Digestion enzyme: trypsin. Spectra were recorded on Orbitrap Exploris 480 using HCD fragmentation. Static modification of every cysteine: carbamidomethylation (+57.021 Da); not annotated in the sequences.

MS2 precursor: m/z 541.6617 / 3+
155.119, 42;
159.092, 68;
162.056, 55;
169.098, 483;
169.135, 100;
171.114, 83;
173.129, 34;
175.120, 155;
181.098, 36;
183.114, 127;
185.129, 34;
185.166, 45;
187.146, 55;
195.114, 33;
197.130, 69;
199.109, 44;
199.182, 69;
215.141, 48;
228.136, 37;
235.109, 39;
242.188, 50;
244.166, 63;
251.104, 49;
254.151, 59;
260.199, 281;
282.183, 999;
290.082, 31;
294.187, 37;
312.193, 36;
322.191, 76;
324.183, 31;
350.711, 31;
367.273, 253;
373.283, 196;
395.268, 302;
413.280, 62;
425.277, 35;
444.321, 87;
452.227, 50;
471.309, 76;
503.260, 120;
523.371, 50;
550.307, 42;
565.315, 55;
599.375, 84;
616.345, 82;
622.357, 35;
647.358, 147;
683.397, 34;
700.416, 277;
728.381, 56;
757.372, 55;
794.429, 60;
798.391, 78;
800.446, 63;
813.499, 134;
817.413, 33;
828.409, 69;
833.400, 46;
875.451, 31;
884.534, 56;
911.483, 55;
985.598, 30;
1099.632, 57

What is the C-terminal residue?
That is lysine (K).

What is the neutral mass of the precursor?
The value is 1621.963 Da, the product of (m/z − 1.00728) and 3.

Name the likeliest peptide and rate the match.
1) VPTLINTAITQARPK (almost certain, 99%)

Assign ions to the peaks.
a2 (169.135), b2 (197.130), y2 (244.166), y6 2+ (350.711), y4 (471.309), y5 (599.375), y6-NH3 (683.397), y6 (700.416), y7 (813.499), y8 (884.534), y9 (985.598), y10 (1099.632)
Probably mixed in: YQGHIGAALVLGGVDR/3 at m/z 542.63, with y1 (175.120), y5 (503.260), y6 (616.345), b8 (798.391), b9 (911.483)